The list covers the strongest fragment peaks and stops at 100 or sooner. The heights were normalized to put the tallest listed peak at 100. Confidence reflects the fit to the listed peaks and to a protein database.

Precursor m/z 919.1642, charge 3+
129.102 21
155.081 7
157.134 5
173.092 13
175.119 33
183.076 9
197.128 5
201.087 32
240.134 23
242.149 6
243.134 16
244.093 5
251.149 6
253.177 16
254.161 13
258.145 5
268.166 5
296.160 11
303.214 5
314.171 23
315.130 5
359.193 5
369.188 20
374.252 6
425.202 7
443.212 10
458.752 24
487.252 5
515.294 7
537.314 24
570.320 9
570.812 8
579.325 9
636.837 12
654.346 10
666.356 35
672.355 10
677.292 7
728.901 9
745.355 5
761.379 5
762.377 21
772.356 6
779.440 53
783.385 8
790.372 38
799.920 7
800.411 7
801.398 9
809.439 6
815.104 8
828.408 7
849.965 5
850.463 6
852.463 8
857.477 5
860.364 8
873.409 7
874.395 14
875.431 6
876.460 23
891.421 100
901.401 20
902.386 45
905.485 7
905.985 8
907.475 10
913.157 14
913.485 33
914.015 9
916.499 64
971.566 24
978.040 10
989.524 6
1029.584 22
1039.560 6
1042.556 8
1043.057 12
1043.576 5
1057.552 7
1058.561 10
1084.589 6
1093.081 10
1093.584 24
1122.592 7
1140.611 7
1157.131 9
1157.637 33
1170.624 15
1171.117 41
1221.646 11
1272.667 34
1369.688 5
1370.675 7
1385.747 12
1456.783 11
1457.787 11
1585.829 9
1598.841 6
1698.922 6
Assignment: EALEKTEKQLEAIDQLHLEYAKR - 90%
Theoretical neutral mass: 2754.4552 Da
Precursor mass error: +5.6 ppm
Bond coverage: 20 of 22
Source protein: Alpha-actinin-4 (ACTN4, O43707)
Protein's organism: Homo sapiens
Residues whose order the peaks leave open: E1-A2, K8-Q9
Assigned peaks: 916.499 = y(7); 779.440 = y(6); 666.356 = y(5); 1272.667 = y(10); 175.119 = y(1); 1157.637 = y(9); 913.485 = parent-17^3; 201.087 = b(2); 1093.584 = y(18)^2+i; 537.314 = y(4); 458.752 = y(7)^2; 314.171 = b(3); 240.134 = internal EK-18; 1029.584 = y(8); 243.134 = internal LE; 1170.624 = b(10); 913.157 = parent-18^3; 173.092 = a(2); 1043.057 = y(17)^2+i; 1385.747 = y(11); 636.837 = y(10)^2; 296.160 = b(3)-18; 1221.646 = y(20)^2; 1457.787 = y(12)+i; 1456.783 = y(12); 672.355 = b(6); 443.212 = b(4); 978.040 = y(16)^2; 1093.081 = y(18)^2; 654.346 = b(6)-18; 570.320 = y(9)-18^2; 728.901 = y(12)^2; 801.398 = b(7); 1157.131 = y(19)^2; 579.325 = y(9)^2; 1585.829 = y(13); 183.076 = b(2)-18; 852.463 = y(21)^3; 783.385 = b(7)-18; 570.812 = y(9)-17^2; 905.985 = y(15)-17^2+i; 1042.556 = y(17)^2; 1057.552 = b(9); 515.294 = y(8)^2; 425.202 = b(4)-18; 905.485 = y(15)-17^2; 799.920 = b(14)^2; 1140.611 = y(9)-17; 242.149 = internal QL; 251.149 = internal LH; 850.463 = y(14)^2+i; 1698.922 = y(14); 1598.841 = b(14); 374.252 = y(3); 487.252 = internal TEKQ; 258.145 = internal EK; 244.093 = internal DQ; 849.965 = y(14)^2; 359.193 = internal EKT; 303.214 = y(2)

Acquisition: Sample organism: Homo sapiens. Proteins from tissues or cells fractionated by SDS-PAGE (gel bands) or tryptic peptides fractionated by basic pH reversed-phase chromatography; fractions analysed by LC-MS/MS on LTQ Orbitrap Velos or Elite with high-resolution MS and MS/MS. The sample: clinical group: histologically normal; time: fetal; material: ovary; extract: basic reversed-phase peptide fractionation; method: basic reversed-phase fractionation, LTQ Orbitrap Elite; fraction: 07. The peptides result from digestion with trypsin. Fragmentation mode: HCD.